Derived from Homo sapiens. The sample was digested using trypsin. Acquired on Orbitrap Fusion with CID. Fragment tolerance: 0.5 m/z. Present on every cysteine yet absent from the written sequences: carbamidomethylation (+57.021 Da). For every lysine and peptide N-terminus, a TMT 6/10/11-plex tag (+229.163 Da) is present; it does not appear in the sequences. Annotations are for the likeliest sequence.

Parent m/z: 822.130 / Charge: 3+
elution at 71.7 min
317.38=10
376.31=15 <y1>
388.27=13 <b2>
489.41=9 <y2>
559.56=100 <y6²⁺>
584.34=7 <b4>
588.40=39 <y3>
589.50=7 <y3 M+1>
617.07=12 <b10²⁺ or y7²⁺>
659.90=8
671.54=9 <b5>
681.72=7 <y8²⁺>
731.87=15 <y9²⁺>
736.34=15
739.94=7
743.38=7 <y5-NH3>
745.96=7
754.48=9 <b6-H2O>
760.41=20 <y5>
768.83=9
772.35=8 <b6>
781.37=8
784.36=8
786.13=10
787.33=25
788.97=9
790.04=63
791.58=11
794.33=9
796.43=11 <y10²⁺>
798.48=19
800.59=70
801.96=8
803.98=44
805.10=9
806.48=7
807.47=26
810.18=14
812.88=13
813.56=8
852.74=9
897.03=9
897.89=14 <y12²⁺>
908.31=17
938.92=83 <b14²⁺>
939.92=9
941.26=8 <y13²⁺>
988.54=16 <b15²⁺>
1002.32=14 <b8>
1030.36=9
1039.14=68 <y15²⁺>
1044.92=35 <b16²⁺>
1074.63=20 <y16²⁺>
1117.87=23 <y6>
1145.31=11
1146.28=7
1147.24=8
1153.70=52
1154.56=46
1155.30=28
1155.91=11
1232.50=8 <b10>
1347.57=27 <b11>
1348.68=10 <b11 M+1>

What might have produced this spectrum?
  SAPVSTTETEDKGDVIK	secure

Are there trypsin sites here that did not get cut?
Count: 1. Location: after K12.